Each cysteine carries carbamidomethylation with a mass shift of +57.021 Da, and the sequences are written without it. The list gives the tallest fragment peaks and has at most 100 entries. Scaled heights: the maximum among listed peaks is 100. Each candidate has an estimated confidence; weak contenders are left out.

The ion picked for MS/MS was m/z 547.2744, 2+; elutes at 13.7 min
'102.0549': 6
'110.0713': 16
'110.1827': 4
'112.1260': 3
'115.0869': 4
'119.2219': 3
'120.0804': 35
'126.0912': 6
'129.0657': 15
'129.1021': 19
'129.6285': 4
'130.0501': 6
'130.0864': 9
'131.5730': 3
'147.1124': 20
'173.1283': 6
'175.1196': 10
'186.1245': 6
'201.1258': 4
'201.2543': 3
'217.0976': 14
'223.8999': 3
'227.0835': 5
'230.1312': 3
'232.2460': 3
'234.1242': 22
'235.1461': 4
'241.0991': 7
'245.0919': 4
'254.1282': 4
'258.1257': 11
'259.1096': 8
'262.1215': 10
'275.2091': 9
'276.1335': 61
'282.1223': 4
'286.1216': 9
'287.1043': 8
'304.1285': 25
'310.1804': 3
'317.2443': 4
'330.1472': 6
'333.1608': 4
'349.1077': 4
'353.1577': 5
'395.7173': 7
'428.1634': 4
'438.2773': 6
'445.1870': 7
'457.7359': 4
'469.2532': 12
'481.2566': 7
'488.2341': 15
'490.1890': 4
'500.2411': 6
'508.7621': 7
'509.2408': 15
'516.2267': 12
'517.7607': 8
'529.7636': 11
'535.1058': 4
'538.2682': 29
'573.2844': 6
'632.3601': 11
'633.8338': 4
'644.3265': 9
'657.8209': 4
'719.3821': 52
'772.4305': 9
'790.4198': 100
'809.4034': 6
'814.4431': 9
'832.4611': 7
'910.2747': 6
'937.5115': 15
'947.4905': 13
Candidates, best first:
#1 [+42.0106]-NFASGHYKK 0.99
PTMs: acetylation on the N-terminus
Precursor mass error: -0.9 ppm
Share of listed intensity explained: 55%
Protein match: Annexin A10 (ANXA10, Q9UJ72)
Residues the ladder does not order: G5-H6
Labelled peaks:
147.1124,y1 +K
275.2091,y2 +K
438.2773,y3 +Y
632.3601,y5 +GH
719.3821,y6 +S
790.4198,y7 +A
395.7173,y7++
469.2532,y8++ +F
304.1285,b2 +[+42.0106]-NF
129.1021,y1-H2O
130.0864,y1-NH3
286.1216,b2-H2O
287.1043,b2-NH3
129.0657,a1
276.1335,a2
538.2682,prec-H2O++
282.1223,internal SGH
353.1577,internal ASGH
445.1870,internal SGHY
110.0713,imm. H
120.0804,imm. F

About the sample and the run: Sample species: Homo sapiens. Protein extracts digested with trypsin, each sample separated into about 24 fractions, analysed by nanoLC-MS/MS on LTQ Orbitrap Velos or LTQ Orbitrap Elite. The sample was digested using trypsin. Fragmentation: HCD.